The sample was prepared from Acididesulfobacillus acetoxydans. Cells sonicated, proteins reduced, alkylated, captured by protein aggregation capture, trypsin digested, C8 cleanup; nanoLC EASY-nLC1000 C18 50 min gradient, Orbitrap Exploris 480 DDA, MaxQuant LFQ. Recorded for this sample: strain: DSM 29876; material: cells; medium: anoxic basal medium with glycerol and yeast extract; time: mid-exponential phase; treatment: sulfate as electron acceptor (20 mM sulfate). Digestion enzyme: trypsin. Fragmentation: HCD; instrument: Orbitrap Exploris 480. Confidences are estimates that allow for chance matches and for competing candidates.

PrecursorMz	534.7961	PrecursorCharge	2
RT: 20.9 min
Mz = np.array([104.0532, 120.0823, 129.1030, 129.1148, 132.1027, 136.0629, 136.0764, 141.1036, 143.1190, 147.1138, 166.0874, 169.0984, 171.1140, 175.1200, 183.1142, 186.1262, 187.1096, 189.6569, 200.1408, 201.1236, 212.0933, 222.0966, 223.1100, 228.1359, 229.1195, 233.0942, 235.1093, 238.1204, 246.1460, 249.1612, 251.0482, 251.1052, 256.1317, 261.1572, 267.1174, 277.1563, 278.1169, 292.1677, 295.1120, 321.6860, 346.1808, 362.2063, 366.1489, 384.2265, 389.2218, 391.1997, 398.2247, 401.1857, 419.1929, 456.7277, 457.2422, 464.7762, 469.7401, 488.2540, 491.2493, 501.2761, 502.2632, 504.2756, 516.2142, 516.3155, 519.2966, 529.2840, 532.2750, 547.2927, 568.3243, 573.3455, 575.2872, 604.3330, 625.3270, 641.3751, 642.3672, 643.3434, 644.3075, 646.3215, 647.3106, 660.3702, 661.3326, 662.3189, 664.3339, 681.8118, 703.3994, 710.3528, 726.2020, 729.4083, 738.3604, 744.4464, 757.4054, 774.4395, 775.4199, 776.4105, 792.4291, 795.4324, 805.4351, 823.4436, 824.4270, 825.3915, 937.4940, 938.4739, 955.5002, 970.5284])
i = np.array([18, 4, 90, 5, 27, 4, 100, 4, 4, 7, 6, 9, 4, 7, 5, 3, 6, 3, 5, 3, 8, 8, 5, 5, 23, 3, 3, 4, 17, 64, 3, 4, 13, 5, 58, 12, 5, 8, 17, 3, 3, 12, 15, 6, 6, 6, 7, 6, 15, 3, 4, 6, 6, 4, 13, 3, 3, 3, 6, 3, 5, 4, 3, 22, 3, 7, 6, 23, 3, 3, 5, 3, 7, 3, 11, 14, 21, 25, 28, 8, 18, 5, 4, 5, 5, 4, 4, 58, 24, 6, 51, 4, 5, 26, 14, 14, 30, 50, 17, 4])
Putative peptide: LYKPASYNL
Conf.: 99%
Formula: C51H77N11O14; Monoisotopic mass: 1067.5651 Da; Precursor mass error: +11.7 ppm; Explained intensity: 44%; Backbone bonds with an ion: 7 of 8; Precursor neutral mass: 1067.578 Da
Matched peaks:
132.1027: y1
136.0764: imm. Y
228.1359: y2-18
229.1195: y2-17
238.1204: internal PAS-18
246.1460: y2
249.1612: a2
256.1317: internal PAS
277.1563: b2
321.6860: b6-18^2
384.2265: internal KPAS
389.2218: internal YKP
391.1997: y3-18
419.1929: internal PASY
469.7401: y8-17^2
573.3455: b5
642.3672: b6-18
643.3434: b6-17
646.3215: y6-18
647.3106: y6-17
660.3702: b6
664.3339: y6
792.4291: y7
805.4351: b7-18
823.4436: b7
937.4940: b8
938.4739: y8-17
955.5002: y8
Another precursor seems to contribute: MYAVIETGGK [z=2] - y1 147.1138, y3 261.1572, b2 295.1120, y4 362.2063, b3 366.1489, y5 491.2493, y6 604.3330, y7 703.3994, y8 774.4395